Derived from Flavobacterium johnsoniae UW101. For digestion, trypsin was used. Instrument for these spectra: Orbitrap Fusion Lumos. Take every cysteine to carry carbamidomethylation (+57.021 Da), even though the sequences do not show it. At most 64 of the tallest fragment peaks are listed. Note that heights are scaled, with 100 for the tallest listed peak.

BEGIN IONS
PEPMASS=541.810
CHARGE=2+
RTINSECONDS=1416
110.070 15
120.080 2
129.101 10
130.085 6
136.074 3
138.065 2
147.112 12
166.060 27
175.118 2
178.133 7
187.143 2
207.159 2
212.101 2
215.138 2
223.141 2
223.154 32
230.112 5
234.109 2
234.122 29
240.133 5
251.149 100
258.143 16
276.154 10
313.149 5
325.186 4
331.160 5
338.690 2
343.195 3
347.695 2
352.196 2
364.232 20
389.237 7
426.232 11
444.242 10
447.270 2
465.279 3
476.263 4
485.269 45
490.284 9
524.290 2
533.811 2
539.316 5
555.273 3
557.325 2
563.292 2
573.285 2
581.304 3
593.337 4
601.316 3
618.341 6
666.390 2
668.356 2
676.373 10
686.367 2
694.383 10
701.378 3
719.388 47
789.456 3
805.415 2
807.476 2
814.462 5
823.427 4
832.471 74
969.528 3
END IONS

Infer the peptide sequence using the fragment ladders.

The 2+ precursor at m/z 541.810 corresponds to a neutral mass of 1081.605 Da.

From the C-terminus, the y series, with water plus one proton (19.018) as its origin:
y1 147.112: +128.094 = K
y2 276.154: +129.042 = E
y3 389.237: +113.083 = L/I
y4 490.284: +101.047 = T
y5 618.341: +128.057 = Q
y6 719.388: +101.047 = T
y7 832.471: +113.083 = L/I
y8 969.528: +137.057 = H
Subtract the last y ion from the whole peptide (MH+): 113.08 = L/I

With a proton (1.007) as the starting point, the b ladder from the N-terminus reads:
b2 251.149: +250.142 = a gap (could be H + L/I, in either order)
b3 364.232: +113.083 = L/I
b4 465.279: +101.047 = T
b5 593.337: +128.058 = Q
b6 694.383: +101.046 = T
Delta mass, final b ion to full peptide (MH+ minus water): 370.22 = a gap, left open

Peptide match LHITQTIEK; calc. mass 1081.613 Da. The masses do not tell L from I, so that choice is not read from the ladders.

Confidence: 0.99
Identified fragments:
| m/z | ion |
|---|---|
| 110.070 | imm. H |
| 129.101 | y1-H2O |
| 130.085 | y1-NH3 |
| 147.112 | y1 |
| 187.143 | int IT-CO |
| 212.101 | int TQ-H2O |
| 215.138 | int IT |
| 223.154 | a2 |
| 230.112 | int TQ |
| 251.149 | b2 |
| 258.143 | y2-H2O |
| 276.154 | y2 |
| 313.149 | int TQT-H2O |
| 325.186 | int ITQ-H2O |
| 331.160 | int TQT |
| 338.690 | b6-H2O++ |
| 343.195 | int ITQ |
| 347.695 | b6++ |
| 352.196 | int HIT |
| 364.232 | b3 |
| 389.237 | y3 |
| 444.242 | int ITQT |
| 447.270 | b4-H2O |
| 465.279 | b4 |
| 476.263 | y8-H2O++ |
| 485.269 | y8++ |
| 490.284 | y4 |
| 593.337 | b5 |
| 601.316 | y5-NH3 |
| 618.341 | y5 |
| 666.390 | a6 |
| 676.373 | b6-H2O |
| 694.383 | b6 |
| 701.378 | y6-H2O |
| 719.388 | y6 |
| 789.456 | b7-H2O |
| 814.462 | y7-H2O |
| 832.471 | y7 |
| 969.528 | y8 |